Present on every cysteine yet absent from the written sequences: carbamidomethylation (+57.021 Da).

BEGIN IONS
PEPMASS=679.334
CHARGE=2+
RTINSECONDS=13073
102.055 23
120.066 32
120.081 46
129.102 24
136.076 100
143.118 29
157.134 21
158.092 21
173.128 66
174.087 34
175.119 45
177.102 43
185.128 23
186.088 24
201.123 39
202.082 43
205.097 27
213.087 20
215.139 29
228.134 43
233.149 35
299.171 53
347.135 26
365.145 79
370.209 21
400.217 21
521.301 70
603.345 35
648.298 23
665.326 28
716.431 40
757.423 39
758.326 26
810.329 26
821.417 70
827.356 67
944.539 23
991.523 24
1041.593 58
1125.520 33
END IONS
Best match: NSYIDYAINALT
ID confidence: 90%
PTMs: none
Chemical formula: C61H92N14O21
Backbone bonds with an ion: 5 of 11
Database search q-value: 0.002
Measured neutral mass: 1356.653 Da
Stretches of unproven order: N1-S2, I4-A7, I8-A10
What each peak is: 120.066: y1 | 233.149: y2 | 202.082: b2 | 365.145: b3 | 827.356: b7 | 1125.520: b10 | 102.055: y1-H2O | 215.139: y2-H2O | 400.217: y4-H2O | 347.135: b3-H2O | 810.329: b7-NH3 | 174.087: a2 | 299.171: int AIN | 370.209: int AINA | 136.076: imm. Y

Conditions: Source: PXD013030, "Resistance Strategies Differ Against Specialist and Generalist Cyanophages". Sample details: organism: Synechococcus; treatment: cyanophage infection. The digesting enzyme was trypsin. Fragment spectra were generated by HCD and measured on Q Exactive.